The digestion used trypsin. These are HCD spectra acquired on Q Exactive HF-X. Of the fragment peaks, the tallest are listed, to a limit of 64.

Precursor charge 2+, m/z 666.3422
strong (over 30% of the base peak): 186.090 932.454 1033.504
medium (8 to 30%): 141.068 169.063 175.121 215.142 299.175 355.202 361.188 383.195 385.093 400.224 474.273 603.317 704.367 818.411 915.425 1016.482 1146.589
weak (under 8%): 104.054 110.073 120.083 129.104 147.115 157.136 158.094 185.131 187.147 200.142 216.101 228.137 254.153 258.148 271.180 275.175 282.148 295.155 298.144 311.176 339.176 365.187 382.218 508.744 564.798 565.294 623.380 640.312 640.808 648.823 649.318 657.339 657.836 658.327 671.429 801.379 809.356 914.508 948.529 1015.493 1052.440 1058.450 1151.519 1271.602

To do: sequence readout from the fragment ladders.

The precursor appears at m/z 666.3422 with charge 2+; its neutral mass is 1330.670 Da.

With water plus a proton (19.018) as the starting point, the y ladder from the C-terminus reads:
y1 175.121: +156.103 = R
y(n) 361.188: +186.067 = tentatively W, or A + D, or E + G, order unknown
y(n) 474.273: +113.085 = L/I
y(n) 603.317: +129.044 = E
y(n) 704.367: +101.050 = T
y(n) 818.411: +114.044 = N
y(n) 932.454: +114.043 = N
y(n) 1033.504: +101.050 = T
y(n) 1146.589: +113.085 = L/I
Beyond the last y ion, up to the whole peptide (MH+): 185.09 = tentatively A + N, or G + Q, order unknown

b series, N-terminal residue first, counted from a proton (1.007):
b2 186.090: +185.083 = tentatively A + N, or G + Q, order unknown
b3 299.175: +113.085 = L/I
b4 400.224: +101.049 = T

These steps get as far as {185.083}LTNNTEL{186.067}R, leaving the gaps open. L is written for L/I.

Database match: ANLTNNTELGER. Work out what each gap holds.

- AN: calculated 185.080, observed 185.083
- GE: calculated 186.064, observed 186.067
Peptide mass: 1330.648 Da (calculated).

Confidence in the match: 0.99
Annotation:
175.121,y1 +R
361.188,y3 +GE
474.273,y4 +L
603.317,y5 +E
704.367,y6 +T
818.411,y7 +N
932.454,y8 +N
1033.504,y9 +T
1146.589,y10 +L
186.090,b2 +AN
299.175,b3 +L
400.224,b4 +T
801.379,y7-NH3
915.425,y8-NH3
1015.493,y9-H2O
1016.482,y9-NH3
508.744,y9-NH3++
564.798,y10-H2O++
169.063,b2-NH3
282.148,b3-NH3
383.195,b4-NH3
158.094,a2
271.180,a3
657.339,parent-H2O++
187.147,internal LT-CO
200.142,internal NL-CO
215.142,internal LT
216.101,internal TN
228.137,internal NL